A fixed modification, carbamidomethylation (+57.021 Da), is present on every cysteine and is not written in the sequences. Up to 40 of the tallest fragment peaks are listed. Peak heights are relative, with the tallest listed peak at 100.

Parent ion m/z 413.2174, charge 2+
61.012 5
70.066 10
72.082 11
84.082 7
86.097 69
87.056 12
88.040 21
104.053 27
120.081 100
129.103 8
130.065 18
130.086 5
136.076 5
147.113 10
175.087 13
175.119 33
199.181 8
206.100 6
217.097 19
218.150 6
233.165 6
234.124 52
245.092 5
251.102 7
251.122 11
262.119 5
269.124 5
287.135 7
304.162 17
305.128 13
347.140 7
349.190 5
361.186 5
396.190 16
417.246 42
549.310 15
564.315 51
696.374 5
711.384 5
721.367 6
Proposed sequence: NFFAAQK
How sure: 95%
Modifications: none
Monoisotopic mass: 824.4181 Da
Share of listed intensity explained: 45%
Cleavages seen: 4 of 6
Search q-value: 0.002
Residues whose order the peaks leave open: A4-Q6
Ion assignments:
- 120.08: imm. F
- 234.12: a2
- 564.32: y5
- 417.25: y4
- 87.06: a1
- 147.11: y1
- 129.10: y1-H2O
- 84.08: imm. K-NH3
- 262.12: b2
- 245.09: b2-NH3
- 711.38: y6
- 130.09: y1-NH3

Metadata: Peptides were produced with trypsin as the protease. Fragmentation | HCD.